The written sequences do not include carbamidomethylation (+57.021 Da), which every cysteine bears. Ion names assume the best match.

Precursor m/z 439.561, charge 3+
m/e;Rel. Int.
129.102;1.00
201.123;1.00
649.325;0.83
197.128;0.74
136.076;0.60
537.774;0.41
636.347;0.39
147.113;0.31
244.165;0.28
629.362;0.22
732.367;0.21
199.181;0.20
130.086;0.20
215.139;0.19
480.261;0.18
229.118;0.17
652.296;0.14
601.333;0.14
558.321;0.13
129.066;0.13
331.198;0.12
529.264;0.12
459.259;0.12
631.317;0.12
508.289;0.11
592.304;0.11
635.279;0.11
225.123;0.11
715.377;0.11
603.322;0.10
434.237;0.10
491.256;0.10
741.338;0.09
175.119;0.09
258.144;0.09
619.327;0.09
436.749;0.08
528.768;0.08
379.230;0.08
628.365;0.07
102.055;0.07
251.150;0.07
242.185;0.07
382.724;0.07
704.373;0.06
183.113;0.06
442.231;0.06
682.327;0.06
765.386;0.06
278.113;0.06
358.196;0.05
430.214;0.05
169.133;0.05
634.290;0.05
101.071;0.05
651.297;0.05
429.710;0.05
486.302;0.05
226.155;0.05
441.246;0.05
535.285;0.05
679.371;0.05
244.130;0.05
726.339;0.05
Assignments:
  101.071 immonium Q
  102.055 a1
  129.102 y1-H2O
  130.086 y1-NH3
  147.113 y1
  215.139 a2
  225.123 b2-H2O
  226.155 y2-H2O
  244.165 y2
  331.198 y3
  379.230 y7 2+
  429.710 b8 2+
  430.214 b8 2+ 13C
  436.749 y8 2+
  441.246 y4-H2O
  442.231 y4-NH3
  459.259 y4
  480.261 y9 2+
  528.768 y10-H2O 2+
  529.264 y10-NH3 2+
  537.774 y10 2+
  558.321 y5
  629.362 y6
  741.338 b7-H2O
Possible peptides: {"EIDSDKAVQSPK": "confident, 99%"}
Chemical formula: C55H93N15O22
Bond coverage: 10 of 11
Source protein: CS domain-containing protein (100114871, A0A7M7QHC0)
Protein's organism: Nasonia vitripennis

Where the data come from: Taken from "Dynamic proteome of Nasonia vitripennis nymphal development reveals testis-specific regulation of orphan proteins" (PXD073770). The sample under study is from Nasonia vitripennis. The peptides result from digestion with trypsin. The mass spectrometer used for acquisition was Q Exactive HF.